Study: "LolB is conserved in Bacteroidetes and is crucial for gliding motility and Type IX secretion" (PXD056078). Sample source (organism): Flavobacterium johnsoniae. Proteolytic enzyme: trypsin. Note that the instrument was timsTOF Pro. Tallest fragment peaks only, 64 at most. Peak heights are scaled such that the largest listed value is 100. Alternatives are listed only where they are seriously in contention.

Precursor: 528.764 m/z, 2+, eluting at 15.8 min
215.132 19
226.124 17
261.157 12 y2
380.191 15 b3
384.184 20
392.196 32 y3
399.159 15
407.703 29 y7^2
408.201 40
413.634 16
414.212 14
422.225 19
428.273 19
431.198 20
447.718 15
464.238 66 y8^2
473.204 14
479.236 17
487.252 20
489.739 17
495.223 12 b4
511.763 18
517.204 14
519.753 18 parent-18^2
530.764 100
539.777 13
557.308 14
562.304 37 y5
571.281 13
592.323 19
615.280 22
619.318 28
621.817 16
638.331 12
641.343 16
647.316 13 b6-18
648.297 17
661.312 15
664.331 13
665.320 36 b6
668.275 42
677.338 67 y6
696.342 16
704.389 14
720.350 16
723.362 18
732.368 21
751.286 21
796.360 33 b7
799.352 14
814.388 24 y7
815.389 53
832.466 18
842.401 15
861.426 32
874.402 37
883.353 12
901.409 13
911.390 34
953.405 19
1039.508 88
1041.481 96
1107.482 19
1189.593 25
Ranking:
- ELHDGIMNK	99%
Modifications: none | Formula: C44H73N13O15S | Order not shown by the fragments: G5-I6, N8-K9